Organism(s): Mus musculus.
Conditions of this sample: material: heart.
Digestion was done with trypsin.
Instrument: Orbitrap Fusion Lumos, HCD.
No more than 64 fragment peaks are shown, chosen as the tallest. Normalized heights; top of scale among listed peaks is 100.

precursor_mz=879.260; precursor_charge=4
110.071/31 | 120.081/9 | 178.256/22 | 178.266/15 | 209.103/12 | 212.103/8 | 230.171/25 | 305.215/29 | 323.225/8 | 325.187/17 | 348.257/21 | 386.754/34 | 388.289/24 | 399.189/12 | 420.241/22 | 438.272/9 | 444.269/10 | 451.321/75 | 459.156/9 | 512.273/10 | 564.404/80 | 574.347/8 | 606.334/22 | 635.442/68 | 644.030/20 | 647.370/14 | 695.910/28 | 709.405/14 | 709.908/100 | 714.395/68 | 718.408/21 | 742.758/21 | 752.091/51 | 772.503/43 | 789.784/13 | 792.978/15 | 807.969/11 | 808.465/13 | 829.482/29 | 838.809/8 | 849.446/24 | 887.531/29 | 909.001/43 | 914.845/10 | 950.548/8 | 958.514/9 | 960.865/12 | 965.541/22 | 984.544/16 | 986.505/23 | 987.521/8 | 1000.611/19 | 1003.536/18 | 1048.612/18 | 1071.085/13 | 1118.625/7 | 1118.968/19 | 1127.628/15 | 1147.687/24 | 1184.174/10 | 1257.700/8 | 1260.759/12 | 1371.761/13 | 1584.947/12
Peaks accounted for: 451.321 [y1] | 564.404 [y2] | 635.442 [y3] | 772.503 [y4] | 386.754 [y4(2+)] | 887.531 [y5] | 444.269 [y5(2+)] | 1000.611 [y6] | 1147.687 [y7] | 574.347 [y7(2+)] | 1260.759 [y8] | 1584.947 [y11] | 792.978 [y11(2+)] | 950.548 [y14(2+)] | 1048.612 [y16(2+)] | 420.241 [b1] | 647.370 [b3] | 718.408 [b4] | 849.446 [b5] | 986.505 [b6] | 709.908 [b7(2+)] | 807.969 [b9(2+)] | 909.001 [b11(2+)] | 606.334 [b11(3+)] | 965.541 [b12(2+)] | 644.030 [b12(3+)] | 1071.085 [b14(2+)] | 714.395 [b14(3+)] | 1127.628 [b15(2+)] | 752.091 [b15(3+)] | 1184.174 [b16(2+)] | 789.784 [b16(3+)] | 1257.700 [b17(2+)] | 838.809 [b17(3+)] | 1371.761 [b19(2+)] | 914.845 [b19(3+)] | 1118.625 [b15-18(2+)] | 958.514 [a6] | 209.103 [int(HA)] | 212.103 [int(PN)] | 325.187 [int(LPN)] | 399.189 [int(PVSD)] | 438.272 [int(LPNL)] | 512.273 [int(PVSDL)] | 110.071 [Imm-H] | 120.081 [Imm-F] | 305.215 [tag ion] | 808.465 [b9(2+) 13C]
Hits:
1. (tmtpro)-DVQAMHK(tmtpro)PVSDLPNLLFLDHALK(tmtpro), confident, 99%
Mods: a TMTpro tag on the N-terminus, a TMTpro tag on K7 and a TMTpro tag on K23 | Chemical formula: C142[13C]21H264N34[15N]6O42S | Theoretical neutral mass: 3512.9999 Da | Cleavages seen: 18 of 22 | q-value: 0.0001 | Protein: Nebulette (Nebl, B7ZCI2) | Protein positions: 272-294 | Organism: Mus musculus | Precursor neutral mass: 3513.011 Da | Stretches of unproven order: V2-Q3, P8-V9, S10-D11, P13-N14